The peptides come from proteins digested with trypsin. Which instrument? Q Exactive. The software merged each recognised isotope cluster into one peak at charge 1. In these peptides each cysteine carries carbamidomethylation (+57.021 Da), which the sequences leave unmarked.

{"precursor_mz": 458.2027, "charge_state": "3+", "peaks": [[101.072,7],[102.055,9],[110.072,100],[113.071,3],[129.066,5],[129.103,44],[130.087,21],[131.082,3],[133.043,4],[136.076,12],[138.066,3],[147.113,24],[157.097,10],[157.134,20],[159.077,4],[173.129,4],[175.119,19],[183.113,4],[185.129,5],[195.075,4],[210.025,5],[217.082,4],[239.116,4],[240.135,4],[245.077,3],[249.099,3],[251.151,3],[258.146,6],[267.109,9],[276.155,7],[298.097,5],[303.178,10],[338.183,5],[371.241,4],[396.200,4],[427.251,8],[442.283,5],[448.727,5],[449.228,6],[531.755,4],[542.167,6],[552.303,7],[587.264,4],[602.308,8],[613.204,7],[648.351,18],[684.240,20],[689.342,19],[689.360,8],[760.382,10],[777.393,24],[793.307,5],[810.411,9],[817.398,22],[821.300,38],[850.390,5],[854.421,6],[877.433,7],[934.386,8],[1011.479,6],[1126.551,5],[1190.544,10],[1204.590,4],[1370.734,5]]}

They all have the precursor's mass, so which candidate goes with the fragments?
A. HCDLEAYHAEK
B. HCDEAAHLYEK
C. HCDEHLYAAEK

Chosen: B (HCDEAAHLYEK). In terms of matched b and y ions, the counts are 3 for A, 10 for B and 4 for C.

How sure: secure
Fragment assignments: 147.113 y1 | 276.155 y2 | 552.303 y4 | 689.360 y5 | 298.097 b2 | 542.167 b4 | 613.204 b5 | 684.240 b6 | 821.300 b7 | 934.386 b8 | 129.103 y1-H2O | 130.087 y1-NH3 | 258.146 y2-H2O | 793.307 a7 | 217.082 internal DE-CO | 245.077 internal DE | 251.151 internal HL | 102.055 imm E | 110.072 imm H | 133.043 imm C(cam) | 136.076 imm Y